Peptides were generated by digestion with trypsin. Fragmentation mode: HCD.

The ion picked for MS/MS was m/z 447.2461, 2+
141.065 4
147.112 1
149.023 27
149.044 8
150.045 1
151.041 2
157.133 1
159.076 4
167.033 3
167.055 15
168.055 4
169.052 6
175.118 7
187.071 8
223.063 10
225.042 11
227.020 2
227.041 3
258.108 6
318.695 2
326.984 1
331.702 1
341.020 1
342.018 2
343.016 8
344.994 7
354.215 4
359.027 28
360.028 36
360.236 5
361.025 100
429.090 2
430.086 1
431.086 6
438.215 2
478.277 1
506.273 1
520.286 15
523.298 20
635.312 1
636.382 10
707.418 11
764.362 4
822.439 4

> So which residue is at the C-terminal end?
R = arginine.

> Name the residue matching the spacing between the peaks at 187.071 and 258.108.
Gap: 71.037 | Match: alanine (A) | Residue mass: 71.037

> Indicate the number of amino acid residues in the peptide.
Its length is 7 residues.

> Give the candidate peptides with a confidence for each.
ADALYK(cam)R 0.90

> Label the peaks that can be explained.
y1+ = 175.118 | y2+ = 360.236 | y3+ = 523.298 | y4+ = 636.382 | y4++ = 318.695 | y5+ = 707.418 | y5++ = 354.215 | y6+ = 822.439 | b2+ = 187.071 | b3+ = 258.108 | y3-NH3+ = 506.273 | a2+ = 159.076

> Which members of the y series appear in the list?
y1, y2, y3, y4, y5 and y6.

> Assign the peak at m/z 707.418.
mz=707.418; ion=y5+; description=the last 5 residues (ALYKR), charge 1+